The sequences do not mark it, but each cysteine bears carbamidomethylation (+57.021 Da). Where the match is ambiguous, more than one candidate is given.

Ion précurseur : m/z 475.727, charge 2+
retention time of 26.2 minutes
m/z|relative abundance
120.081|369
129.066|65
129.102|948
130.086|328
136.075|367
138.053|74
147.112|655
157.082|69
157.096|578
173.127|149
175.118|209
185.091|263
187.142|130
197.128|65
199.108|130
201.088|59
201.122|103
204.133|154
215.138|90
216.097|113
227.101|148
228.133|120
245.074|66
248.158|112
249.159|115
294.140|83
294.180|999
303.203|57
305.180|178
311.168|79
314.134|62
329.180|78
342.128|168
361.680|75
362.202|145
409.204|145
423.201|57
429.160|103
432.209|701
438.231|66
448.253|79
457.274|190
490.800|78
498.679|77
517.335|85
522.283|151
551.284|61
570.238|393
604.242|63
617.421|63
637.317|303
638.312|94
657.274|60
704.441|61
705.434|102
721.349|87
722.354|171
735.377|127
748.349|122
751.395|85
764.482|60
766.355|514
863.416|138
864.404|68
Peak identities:
mz,ion
120.081,F immonium
129.102,y1-H2O
130.086,y1-NH3
147.112,y1
157.096,a2
185.091,b2
199.108,int PE-CO
227.101,int PE
245.074,int ED
294.180,y2
314.134,b3
342.128,int PED
409.204,y3
423.201,y7-H2O^2+
429.160,b4
432.209,y7^2+
522.283,y4
570.238,int PEDID
637.317,y5
657.274,b6
748.349,y6-H2O
766.355,y6
863.416,y7
Candidates, best first:
1. SPEDIDFK (0.99)
Modified residues: none; Molecular formula: C42H63N9O16; Share of listed intensity explained: 63%; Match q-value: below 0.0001

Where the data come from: Sample species: Caenorhabditis elegans. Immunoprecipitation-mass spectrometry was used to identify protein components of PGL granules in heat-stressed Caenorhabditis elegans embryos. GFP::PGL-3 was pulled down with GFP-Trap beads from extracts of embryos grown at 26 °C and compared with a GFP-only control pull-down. The sample: material: embryos; treatment: heat stress (26 °C); extract: GFP-Trap immunoprecipitation. The digestion used trypsin. Instrument: Orbitrap Exploris 480; fragmentation: HCD.